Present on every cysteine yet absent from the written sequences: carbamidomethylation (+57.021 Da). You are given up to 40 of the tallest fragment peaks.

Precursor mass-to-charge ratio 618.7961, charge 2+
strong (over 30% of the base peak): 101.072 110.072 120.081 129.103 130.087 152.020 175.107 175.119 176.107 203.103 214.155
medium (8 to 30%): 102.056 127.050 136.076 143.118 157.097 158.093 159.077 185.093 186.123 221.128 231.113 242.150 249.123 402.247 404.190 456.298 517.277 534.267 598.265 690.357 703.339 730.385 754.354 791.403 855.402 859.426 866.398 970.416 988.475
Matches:
- FTEENVDLNR | firm, 99%
Modifications: none | Molecular formula: C52H81N15O20 | Theoretical neutral mass: 1235.5782 Da | Precursor error: -0.5 ppm | Explained intensity: 32% | From protein: PF10994 family protein (L490_0927, A0ABR4RGU2) | Position in protein: 114-123
Annotated peaks: immonium F 120.081, y1+ 175.119, a2+ 221.128, y3+ 402.247, y4+ 517.277, y7+ 859.426, y8+ 988.475, y6+ 730.385, b2-H2O+ 231.113, b2+ 249.123, y1-NH3+ 158.093, immonium E 102.056

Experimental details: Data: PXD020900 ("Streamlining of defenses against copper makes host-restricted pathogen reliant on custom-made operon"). The specimen is from Bordetella bronchiseptica. The sample: material: cells; medium: Stainer-Scholte medium. The proteins underwent trypsin digestion. Measurements were performed with Q Exactive as the instrument.